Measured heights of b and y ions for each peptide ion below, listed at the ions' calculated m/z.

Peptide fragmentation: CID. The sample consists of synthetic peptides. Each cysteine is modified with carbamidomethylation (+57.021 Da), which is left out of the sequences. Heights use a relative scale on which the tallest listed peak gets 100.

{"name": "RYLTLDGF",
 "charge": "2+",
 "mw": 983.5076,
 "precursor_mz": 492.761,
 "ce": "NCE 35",
 "Mz": [166.086,223.108,267.655,320.172,324.197,338.135,381.711,410.222,433.256,451.219,534.303,552.266,647.388,665.350,762.414,819.436],
 "int": [55,47,2,41,2,42,5,56,89,20,75,25,92,4,90,100],
 "label": ["y1","y2","b4^2","b2","b5^2","y3","b6^2","b7^2","b3","y4","b4","y5","b5","y6","b6","b7"]}

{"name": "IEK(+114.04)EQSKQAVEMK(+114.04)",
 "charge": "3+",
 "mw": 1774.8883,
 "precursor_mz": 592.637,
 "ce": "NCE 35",
 "Mz": [243.134,261.156,307.661,371.690,392.196,410.205,474.253,479.254,485.272,517.769,521.239,543.283,578.801,581.798,614.314,620.307,628.336,646.319,691.344,692.857,742.373,758.377,767.388,819.403,829.405,831.909,957.500,1156.596],
 "int": [17,41,2,3,35,6,3,100,14,6,15,29,36,26,14,14,50,8,8,58,6,36,42,3,15,41,12,2],
 "label": ["b2","y1","b4^2","b5^2","y2","y6^2","y7^2","b7^2","b3","y8^2","y3","b8^2","b9^2","y9^2","b4","y4","b10^2","y10^2","y5","b11^2","b5","b12^2","y11^2","y6","b6","y12^2","b7","b9"]}

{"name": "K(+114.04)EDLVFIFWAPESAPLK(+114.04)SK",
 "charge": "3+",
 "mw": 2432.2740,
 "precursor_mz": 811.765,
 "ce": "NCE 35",
 "Mz": [343.713,372.188,423.721,476.283,480.263,487.215,535.796,553.798,571.314,589.367,600.299,646.837,664.354,682.356,686.420,699.367,730.882,737.888,757.457,794.430,795.404,844.489,846.436,867.964,874.438,917.499,922.965,959.520,973.531,974.041,979.507,1031.554,1070.584,1096.075,1100.575,1106.588,1141.621,1144.092,1292.667,1327.700,1363.704],
 "int": [2,2,1,3,4,2,57,4,18,4,4,16,8,19,38,15,3,11,14,14,5,20,13,6,5,4,2,18,26,8,2,9,100,2,7,23,16,4,9,3,24],
 "label": ["y5^2","b2","b6^2","y3","b7^2","b3","y9^2","b8^2","y10^2","y4","b4","b9^2","y11^2","b10^2","y5","b5","b11^2","y12^2","y6","y13^2","b12^2","y7","b6","y14^2","b14^2","y15^2","b15^2","b7","y8","y16^2","b16^2","y17^2","y9","y18^2","b17^2","b8","y10","b18^2","b9","y11","b10"]}

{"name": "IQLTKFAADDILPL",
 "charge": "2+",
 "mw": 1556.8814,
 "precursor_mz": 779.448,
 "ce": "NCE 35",
 "Mz": [229.155,342.239,456.282,552.290,570.350,584.377,608.832,665.374,685.377,713.901,722.906,731.445,756.414,802.482,827.451,873.519,974.519,988.546,1103.573,1203.662,1216.657,1316.746,1329.741],
 "int": [17,6,1,2,2,3,9,7,2,3,1,4,7,8,2,5,2,6,3,2,14,3,100],
 "label": ["y2","y3","b4","b10^2","y5","b5","b11^2","b12^2","y6","b13^2","y13^2","b6","y7","b7","y8","b8","y9","b9","b10","y11","b11","y12","b12"]}

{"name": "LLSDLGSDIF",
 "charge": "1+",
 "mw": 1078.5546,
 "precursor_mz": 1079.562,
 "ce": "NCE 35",
 "Mz": [429.234,538.251,542.318,599.340,651.335,686.372,766.362,801.399,853.394,914.483],
 "int": [2,2,10,17,7,6,2,63,6,100],
 "label": ["b4","y5","b5","b6","y6","b7","y7","b8","y8","b9"]}

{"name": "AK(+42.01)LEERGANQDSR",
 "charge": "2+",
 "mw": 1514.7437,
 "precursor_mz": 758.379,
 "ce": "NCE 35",
 "Mz": [242.150,262.151,355.234,452.223,516.745,570.294,619.279,637.808,690.317,722.861,747.338,769.420,897.479,903.439,1011.522,1139.580,1254.607,1341.639],
 "int": [3,37,1,6,10,1,2,1,1,2,9,3,3,2,3,2,100,2],
 "label": ["b2","y2","b3","y8^2","y9^2","b10^2","y5","y11^2","y6","y12^2","y7","b6","b8","y8","b9","b10","b11","b12"]}

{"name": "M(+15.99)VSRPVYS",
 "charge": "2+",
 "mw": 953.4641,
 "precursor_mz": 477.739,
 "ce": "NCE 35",
 "Mz": [247.111,269.113,334.143,343.686,404.222,425.218,465.234,490.244,621.336,686.365,708.367,807.436,849.429],
 "int": [12,22,2,9,3,100,19,12,4,39,40,1,9],
 "label": ["b2","y2","b3","b6^2","y7^2","b7^2","y4","b4","y5","b6","y6","y7","b7"]}

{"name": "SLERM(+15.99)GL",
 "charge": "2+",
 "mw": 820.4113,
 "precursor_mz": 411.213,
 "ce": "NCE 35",
 "Mz": [132.102,189.123,201.123,311.155,317.155,330.166,336.159,345.666,367.697,486.267,492.260,621.302,633.302,690.324],
 "int": [2,3,35,3,1,4,5,4,6,3,16,100,6,6],
 "label": ["y1","y2","b2","y5^2","b5^2","b3","y3","b6^2","y6^2","b4","y4","y5","b5","b6"]}

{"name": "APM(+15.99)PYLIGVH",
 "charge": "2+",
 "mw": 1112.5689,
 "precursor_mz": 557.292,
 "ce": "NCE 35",
 "Mz": [156.077,255.145,312.167,316.133,413.185,425.251,473.247,521.773,538.335,576.249,689.333,701.398,798.451,802.417,859.438,945.486,958.507],
 "int": [1,2,18,11,3,14,100,84,5,2,10,6,91,7,3,19,21],
 "label": ["y1","y2","y3","b3","b4","y4","y8^2","y9^2","y5","b5","b6","y6","y7","b7","b8","y8","b9"]}

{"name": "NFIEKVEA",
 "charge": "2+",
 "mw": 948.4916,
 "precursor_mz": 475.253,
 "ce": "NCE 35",
 "Mz": [219.098,262.119,318.166,344.697,375.203,418.232,430.729,446.261,504.245,575.304,632.340,688.388,731.409,860.451],
 "int": [3,38,1,2,28,7,25,7,3,45,1,100,10,7],
 "label": ["y2","b2","y3","y6^2","b3","y7^2","b7^2","y4","b4","y5","b5","y6","b6","b7"]}

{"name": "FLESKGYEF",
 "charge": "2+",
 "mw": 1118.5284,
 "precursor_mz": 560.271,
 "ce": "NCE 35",
 "Mz": [166.086,261.160,295.129,390.202,413.211,458.192,477.234,486.737,515.214,605.329,643.309,662.351,730.341,825.414,859.383,954.457,972.467],
 "int": [8,37,4,10,2,1,29,6,3,5,5,1,27,13,100,42,5],
 "label": ["y1","b2","y2","b3","b7^2","y3","b4","y8^2","y4","b5","y5","b6","y6","b7","y7","b8","y8"]}

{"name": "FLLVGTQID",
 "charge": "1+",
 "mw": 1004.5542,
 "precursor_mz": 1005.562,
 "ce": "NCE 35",
 "Mz": [374.244,375.187,473.312,476.235,530.334,533.257,631.381,632.325,745.409,759.440,872.524],
 "int": [8,2,12,3,6,12,12,41,33,62,100],
 "label": ["b3","y3","b4","y4","b5","y5","b6","y6","y7","b7","b8"]}

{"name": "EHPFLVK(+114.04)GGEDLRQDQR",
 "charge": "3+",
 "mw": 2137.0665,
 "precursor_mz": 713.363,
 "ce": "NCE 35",
 "Mz": [267.109,303.178,408.228,465.741,558.773,587.284,624.314,702.364,757.887,796.913,814.429,815.448,887.963,918.455,936.490,1323.633],
 "int": [10,43,18,2,1,11,1,5,10,1,15,6,8,10,100,1],
 "label": ["b2","y2","y6^2","y7^2","y9^2","y10^2","b5","y5","y12^2","b13^2","y13^2","y6","y14^2","b15^2","y15^2","b11"]}

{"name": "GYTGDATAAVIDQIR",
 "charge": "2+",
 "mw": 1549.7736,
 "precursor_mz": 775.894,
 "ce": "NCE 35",
 "Mz": [288.203,322.140,416.262,494.188,529.304,531.289,565.225,586.817,615.328,644.373,666.273,737.310,743.441,747.383,808.347,814.478,885.515,907.416,986.563,1020.500,1057.600,1135.527,1172.627,1229.648,1263.585,1330.696,1376.669],
 "int": [5,3,17,5,3,65,13,1,2,100,40,20,66,3,21,96,66,39,57,32,21,10,6,12,6,2,15],
 "label": ["y2","b3","y3","b5","y10^2","y4","b6","y11^2","y12^2","y5","b7","b8","y6","y14^2","b9","y7","y8","b10","y9","b11","y10","b12","y11","y12","b13","y13","b14"]}